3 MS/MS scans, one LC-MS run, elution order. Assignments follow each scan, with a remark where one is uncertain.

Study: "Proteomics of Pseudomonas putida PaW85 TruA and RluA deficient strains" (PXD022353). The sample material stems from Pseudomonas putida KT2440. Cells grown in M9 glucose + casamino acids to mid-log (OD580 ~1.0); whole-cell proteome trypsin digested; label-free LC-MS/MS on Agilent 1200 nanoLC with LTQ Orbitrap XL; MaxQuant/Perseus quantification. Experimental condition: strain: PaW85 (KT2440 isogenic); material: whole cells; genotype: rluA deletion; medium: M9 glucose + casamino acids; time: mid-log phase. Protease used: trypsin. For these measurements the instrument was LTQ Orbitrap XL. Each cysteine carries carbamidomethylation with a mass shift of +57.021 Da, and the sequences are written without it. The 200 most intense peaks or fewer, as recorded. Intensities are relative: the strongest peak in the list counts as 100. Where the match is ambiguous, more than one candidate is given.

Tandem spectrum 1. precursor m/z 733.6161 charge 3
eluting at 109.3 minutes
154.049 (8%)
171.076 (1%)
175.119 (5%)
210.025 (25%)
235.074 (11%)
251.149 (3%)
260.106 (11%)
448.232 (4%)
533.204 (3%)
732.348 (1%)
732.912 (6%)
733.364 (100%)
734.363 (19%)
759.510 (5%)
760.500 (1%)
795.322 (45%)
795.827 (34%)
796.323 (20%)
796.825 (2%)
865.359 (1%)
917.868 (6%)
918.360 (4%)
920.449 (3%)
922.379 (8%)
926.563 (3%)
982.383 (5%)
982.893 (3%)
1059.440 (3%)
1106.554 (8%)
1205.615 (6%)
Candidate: SM[+15.9949]EGGMPGMGGMHGGMGGDMAAR with an M+1 precursor, 90%
Modified residues: oxidation on M2
Molecular formula: C83H136N28O30S6
Share of listed intensity explained: 42%
Backbone bonds with an ion: 8 of 22
Observed mass: 2197.826 Da (M+1 peak)
Fragment ions:
| m/z | ion |
|---|---|
| 175.119 | y_1 |
| 448.232 | y_4 |
| 865.359 | y_9 |
| 922.379 | y_10 |
| 1059.440 | y_11 |
| 795.322 | y_17++ |
| 917.868 | y_20++ |
| 982.383 | y_21++ |
| 235.074 | b_2 |
| 171.076 | b_2-CH4SO |
| 795.827 | y_17++ M+1 |
| 796.323 | y_17++ M+2 |
| 796.825 | y_17++ M+3 |
| 982.893 | y_21++ M+1 |

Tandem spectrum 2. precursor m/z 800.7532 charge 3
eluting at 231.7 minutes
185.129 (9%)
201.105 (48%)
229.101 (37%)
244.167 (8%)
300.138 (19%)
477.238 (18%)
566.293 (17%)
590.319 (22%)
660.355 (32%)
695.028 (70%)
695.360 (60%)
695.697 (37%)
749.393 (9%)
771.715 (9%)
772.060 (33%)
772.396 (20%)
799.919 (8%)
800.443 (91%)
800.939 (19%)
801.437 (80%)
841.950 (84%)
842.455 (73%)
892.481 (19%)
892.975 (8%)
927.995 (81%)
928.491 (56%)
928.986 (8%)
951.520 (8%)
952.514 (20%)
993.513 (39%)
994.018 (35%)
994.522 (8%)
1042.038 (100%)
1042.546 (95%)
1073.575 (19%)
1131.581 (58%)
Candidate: LGFPMATPELRDEVLAKLEAAE, 85%
Modified residues: none
Molecular formula: C107H174N26O34S
Share of listed intensity explained: 68%
Backbone bonds with an ion: 6 of 21
Observed mass: 2399.238 Da
Fragment ions:
| m/z | ion |
|---|---|
| 660.355 | y_6 |
| 841.950 | y_15++ |
| 892.481 | y_16++ |
| 927.995 | y_17++ |
| 993.513 | y_18++ |
| 1042.038 | y_19++ |
| 695.028 | y_19+++ |
| 185.129 | int(LA) |
| 201.105 | int(PM-CO) |
| 229.101 | int(PM) |
| 300.138 | int(PMA) |
| 695.360 | y_19+++ M+1 |
| 695.697 | y_19+++ M+2 |
| 842.455 | y_15++ M+1 |
| 892.975 | y_16++ M+1 |
| 928.491 | y_17++ M+1 |
| 928.986 | y_17++ M+2 |
| 994.018 | y_18++ M+1 |
| 994.522 | y_18++ M+2 |
| 1042.546 | y_19++ M+1 |

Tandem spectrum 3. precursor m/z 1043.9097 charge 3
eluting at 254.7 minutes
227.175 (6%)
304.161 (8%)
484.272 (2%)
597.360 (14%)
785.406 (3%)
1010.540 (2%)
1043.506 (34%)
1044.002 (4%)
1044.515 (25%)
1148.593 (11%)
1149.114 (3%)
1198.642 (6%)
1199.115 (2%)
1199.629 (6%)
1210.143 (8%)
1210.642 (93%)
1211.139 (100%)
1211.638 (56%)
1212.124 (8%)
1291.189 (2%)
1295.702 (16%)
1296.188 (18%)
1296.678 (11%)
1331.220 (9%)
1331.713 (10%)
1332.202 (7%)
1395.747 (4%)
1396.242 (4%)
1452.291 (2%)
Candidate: LLLEAGIPEGVLQ[+0.9840]LLPGRGETVGAGLVGDER, 75%
Observed mass: 3128.707 Da
Fragment ions:
| m/z | ion |
|---|---|
| 304.161 | y_2 |
| 785.406 | y_16++ |
| 1210.642 | y_24++ |
| 1295.702 | y_26++ |
| 1331.220 | y_27++ |
| 1395.747 | y_28++ |
| 1452.291 | y_29++ |
| 227.175 | b_2 |
| 597.360 | b_6 |
| 1010.540 | y_20-H2O++ |
| 1211.139 | y_24++ M+1 |
| 1211.638 | y_24++ M+2 |
| 1331.713 | y_27++ M+1 |
| 1396.242 | y_28++ M+1 |